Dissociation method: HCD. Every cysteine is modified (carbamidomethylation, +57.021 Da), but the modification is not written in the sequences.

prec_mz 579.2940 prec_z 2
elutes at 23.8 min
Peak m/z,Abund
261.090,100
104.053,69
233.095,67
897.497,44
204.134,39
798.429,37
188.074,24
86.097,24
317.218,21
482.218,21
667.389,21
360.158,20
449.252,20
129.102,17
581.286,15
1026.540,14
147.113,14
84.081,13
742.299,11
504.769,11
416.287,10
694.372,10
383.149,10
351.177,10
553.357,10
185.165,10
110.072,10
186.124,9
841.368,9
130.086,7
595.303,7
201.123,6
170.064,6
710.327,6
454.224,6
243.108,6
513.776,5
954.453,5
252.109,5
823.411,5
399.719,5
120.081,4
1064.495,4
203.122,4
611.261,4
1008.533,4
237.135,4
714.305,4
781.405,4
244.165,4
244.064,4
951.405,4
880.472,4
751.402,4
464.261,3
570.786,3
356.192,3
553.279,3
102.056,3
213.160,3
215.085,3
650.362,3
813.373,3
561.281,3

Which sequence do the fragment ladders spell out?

The uncharged mass of the precursor at m/z 579.2940 (2+) is 1156.573 Da.

From the C-terminus, the y series, with water plus one proton (19.018) as its origin:
y1 147.113: +128.095 = K
y2 204.134: +57.021 = G
y3 317.218: +113.084 = L/I
y4 416.287: +99.069 = V
y6 667.389: +251.102 = a mass that would fit H + N
y7 798.429: +131.040 = M
y8 897.497: +99.068 = V
y9 1026.540: +129.043 = E
Step from the last y ion to MH+: 131.04 = M

b series, read from the N-terminus, beginning at a proton (1.007):
b2 261.090: +260.083 = a mass that would fit E + M
b3 360.158: +99.068 = V
b? 742.299: +382.141 = residues left unassigned
b? 841.368: +99.069 = V
b? 954.453: +113.085 = L/I
What is left from the last b ion to MH+ less water: 185.12 = a mass that would fit G + K

So far the sequence reads MEVM[251.102 Da]VLGK, with masses in place of the unread parts. L is written for L/I.

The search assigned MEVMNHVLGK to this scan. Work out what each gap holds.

NH accounts for the 251.102 gap (calc. 251.102).
Whole peptide: calculated 1156.573 Da, measured 1156.573.

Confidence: 99%
Peaks accounted for:
m/z 147.113: y(1)
m/z 204.134: y(2)
m/z 317.218: y(3)
m/z 416.287: y(4)
m/z 667.389: y(6)
m/z 798.429: y(7)
m/z 399.719: y(7)++
m/z 897.497: y(8)
m/z 449.252: y(8)++
m/z 1026.540: y(9)
m/z 513.776: y(9)++
m/z 261.090: b(2)
m/z 360.158: b(3)
m/z 742.299: b(6)
m/z 841.368: b(7)
m/z 954.453: b(8)
m/z 129.102: y(1)-H2O
m/z 130.086: y(1)-NH3
m/z 186.124: y(2)-H2O
m/z 650.362: y(6)-NH3
m/z 781.405: y(7)-NH3
m/z 880.472: y(8)-NH3
m/z 1008.533: y(9)-H2O
m/z 504.769: y(9)-H2O++
m/z 233.095: a(2)
m/z 714.305: a(6)
m/z 813.373: a(7)
m/z 570.786: p-NH3++
m/z 185.165: int. VL-CO
m/z 213.160: int. VL
m/z 237.135: int. HV
m/z 252.109: int. NH
m/z 351.177: int. NHV
m/z 383.149: int. MNH
m/z 464.261: int. NHVL
m/z 482.218: int. VMNH
m/z 84.081: immonium K-NH3
m/z 86.097: immonium L/I
m/z 102.056: immonium E
m/z 104.053: immonium M
m/z 110.072: immonium H